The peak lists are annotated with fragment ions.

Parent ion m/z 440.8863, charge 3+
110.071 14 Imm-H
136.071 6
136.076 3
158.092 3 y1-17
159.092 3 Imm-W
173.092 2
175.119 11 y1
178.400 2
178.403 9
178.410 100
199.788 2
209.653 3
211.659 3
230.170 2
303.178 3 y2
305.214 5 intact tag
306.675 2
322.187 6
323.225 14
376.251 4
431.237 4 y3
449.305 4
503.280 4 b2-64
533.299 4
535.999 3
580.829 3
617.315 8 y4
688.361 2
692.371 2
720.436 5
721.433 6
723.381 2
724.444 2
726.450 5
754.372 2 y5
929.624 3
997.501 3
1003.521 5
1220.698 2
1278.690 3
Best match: [+304.2071]-M[+15.9949]DHWQQR
Confidence in the match: 0.90
Modified residues: a TMTpro tag on the N-terminus and oxidation on M1
Calculated monoisotopic mass: 1319.6365 Da
Precursor error: +0.4 ppm
Share of listed intensity explained: 21%
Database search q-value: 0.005
Protein match: Methionine adenosyltransferase 2 subunit beta (MAT2B, Q9NZL9)
Position in protein: 213-219
Taxon: Homo sapiens
Measured neutral mass: 1319.637 Da
Order taken from the database: M1-D2

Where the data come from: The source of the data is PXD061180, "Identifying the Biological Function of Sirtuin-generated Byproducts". The sample is from Homo sapiens. Sample conditions: strain: HCT116; material: cell lysate; extract: soluble fraction after 48-58 °C heat gradient; multiplexed treatments: water control, O-acetyl-ADP-ribose, ADP-ribose, nicotinamide, NAD, AMP (1 mM each). Protein cleavage by trypsin. Mass spectrometer Orbitrap Fusion Lumos, fragmentation HCD.